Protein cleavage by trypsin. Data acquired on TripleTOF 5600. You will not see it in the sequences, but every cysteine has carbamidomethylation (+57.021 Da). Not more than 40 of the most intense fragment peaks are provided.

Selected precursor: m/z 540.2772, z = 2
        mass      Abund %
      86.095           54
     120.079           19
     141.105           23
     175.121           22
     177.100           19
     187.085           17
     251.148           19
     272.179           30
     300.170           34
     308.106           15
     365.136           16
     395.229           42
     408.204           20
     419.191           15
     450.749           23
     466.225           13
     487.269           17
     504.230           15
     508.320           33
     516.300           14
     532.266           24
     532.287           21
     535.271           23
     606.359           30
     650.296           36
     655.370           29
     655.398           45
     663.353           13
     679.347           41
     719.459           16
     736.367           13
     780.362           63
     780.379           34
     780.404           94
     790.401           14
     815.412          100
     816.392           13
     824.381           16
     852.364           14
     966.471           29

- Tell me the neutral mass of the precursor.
  Mass (neutral) 1078.540 Da, computed as (m/z − 1.00728) × 2.

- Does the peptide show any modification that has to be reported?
  No modifications to list.

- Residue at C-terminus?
  R (arginine).

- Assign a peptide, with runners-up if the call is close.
  LWTFLEDR (confidence 0.99)

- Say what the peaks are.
  - 86.095: immonium L/I
- 120.079: immonium F
- 175.121: y1
- 272.179: a2
- 300.170: b2
- 419.191: y3
- 532.266: y4
- 679.347: y5
- 780.379: y6
- 790.401: b6
- 966.471: y7

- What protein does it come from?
  Actin-histidine N-methyltransferase (SETD3, Q86TU7), residues 426 to 433.

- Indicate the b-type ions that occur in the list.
  b2 and b6.